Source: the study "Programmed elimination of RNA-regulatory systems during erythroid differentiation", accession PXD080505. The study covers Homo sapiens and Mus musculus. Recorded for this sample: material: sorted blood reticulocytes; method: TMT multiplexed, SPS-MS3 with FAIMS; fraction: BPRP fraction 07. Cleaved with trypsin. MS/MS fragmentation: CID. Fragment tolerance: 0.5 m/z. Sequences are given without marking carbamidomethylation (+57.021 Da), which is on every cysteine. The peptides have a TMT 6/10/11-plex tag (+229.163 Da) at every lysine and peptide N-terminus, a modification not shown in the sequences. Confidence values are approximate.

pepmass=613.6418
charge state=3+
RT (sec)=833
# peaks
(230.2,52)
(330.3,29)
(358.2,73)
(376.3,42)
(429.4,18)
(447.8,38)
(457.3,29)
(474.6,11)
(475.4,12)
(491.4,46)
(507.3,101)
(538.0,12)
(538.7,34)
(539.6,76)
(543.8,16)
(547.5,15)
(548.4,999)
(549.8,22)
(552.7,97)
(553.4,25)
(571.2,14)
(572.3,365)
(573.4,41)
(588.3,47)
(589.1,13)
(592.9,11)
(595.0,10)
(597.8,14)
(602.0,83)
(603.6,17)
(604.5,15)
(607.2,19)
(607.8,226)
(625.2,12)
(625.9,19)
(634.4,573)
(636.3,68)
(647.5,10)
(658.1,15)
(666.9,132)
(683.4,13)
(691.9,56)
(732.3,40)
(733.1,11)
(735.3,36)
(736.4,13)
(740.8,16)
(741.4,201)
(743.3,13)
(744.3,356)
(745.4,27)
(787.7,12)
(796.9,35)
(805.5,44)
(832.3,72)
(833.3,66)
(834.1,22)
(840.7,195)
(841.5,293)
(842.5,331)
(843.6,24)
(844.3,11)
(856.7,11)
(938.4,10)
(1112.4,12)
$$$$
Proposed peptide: unknown